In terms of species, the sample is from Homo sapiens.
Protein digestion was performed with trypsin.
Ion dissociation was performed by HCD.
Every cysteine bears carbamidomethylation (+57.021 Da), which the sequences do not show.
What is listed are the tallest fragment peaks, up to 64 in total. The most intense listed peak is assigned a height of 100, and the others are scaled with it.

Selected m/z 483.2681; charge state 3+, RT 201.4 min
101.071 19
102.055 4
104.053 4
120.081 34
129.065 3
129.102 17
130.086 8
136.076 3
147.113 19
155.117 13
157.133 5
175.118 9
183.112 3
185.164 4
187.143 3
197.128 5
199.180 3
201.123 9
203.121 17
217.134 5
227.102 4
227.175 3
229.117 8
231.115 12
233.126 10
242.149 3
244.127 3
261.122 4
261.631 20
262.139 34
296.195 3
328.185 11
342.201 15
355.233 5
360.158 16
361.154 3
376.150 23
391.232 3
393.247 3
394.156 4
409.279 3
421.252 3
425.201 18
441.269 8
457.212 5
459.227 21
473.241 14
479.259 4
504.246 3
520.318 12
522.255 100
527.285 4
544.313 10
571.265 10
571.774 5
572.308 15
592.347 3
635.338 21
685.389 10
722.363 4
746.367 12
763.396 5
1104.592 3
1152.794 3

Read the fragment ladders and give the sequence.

For precursor m/z 483.2681 and charge 3+: neutral mass 1446.782 Da.

y series from the C-terminal end, starting value H2O + H+ (19.018):
y1 147.113: +128.095 = K
y2 262.139: +115.026 = D
y3 425.201: +163.062 = Y
y4 522.255: +97.054 = P
y5 635.338: +113.083 = L/I
y6 763.396: +128.058 = Q
y ion 1104.592: +341.196 = a gap, not read here
From: last y ion; to: whole peptide (MH+); difference: 343.20 = a gap, not read here

Reading the b ions from the N-terminus, with a proton (1.007) as the start:
b2 231.115: +230.108 = a gap consistent with E + T, or M + V
b4 459.227: +228.112 = a gap consistent with D + L/I, or E + V, or M + P
b5 572.308: +113.081 = L/I
b6 685.389: +113.081 = L/I

Between the cleavages of b 231.115 and y 1104.592, by the precursor mass: 113.09 = L/I
Between the cleavages of b 459.227 and y 1104.592, by the precursor mass: 115.02 = D

Reading, N- to C-terminus: [230.108]LDLLQLPYDK (unresolved stretches are given as masses). Each L may be isoleucine.

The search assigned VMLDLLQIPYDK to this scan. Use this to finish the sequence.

- VM: calculated 230.109, observed 230.108
The peptide's calculated mass is 1446.779 Da.

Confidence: confident, 99%
Explained peaks: y1 (147.11), y2 (262.14), y3 (425.20), y4 (522.26), y4 2+ (261.63), y5 (635.34), y6 (763.40), y9 (1104.59), b2 (231.12), b4 (459.23), b5 (572.31), b6 (685.39), y1-H2O (129.10), y1-NH3 (130.09), y2-H2O (244.13), y4-H2O (504.25), y6-NH3 (746.37), a2 (203.12), a5 (544.31), LL-CO internal (199.18), LD-CO internal (201.12), LL internal (227.18), LD internal (229.12), PY-CO internal (233.13), LQ internal (242.15), PY internal (261.12), LDL internal (342.20), LLQ internal (355.23), MLD internal (360.16), PYD internal (376.15), MLDL internal (473.24), immonium Q (101.07), immonium M (104.05), immonium Y (136.08)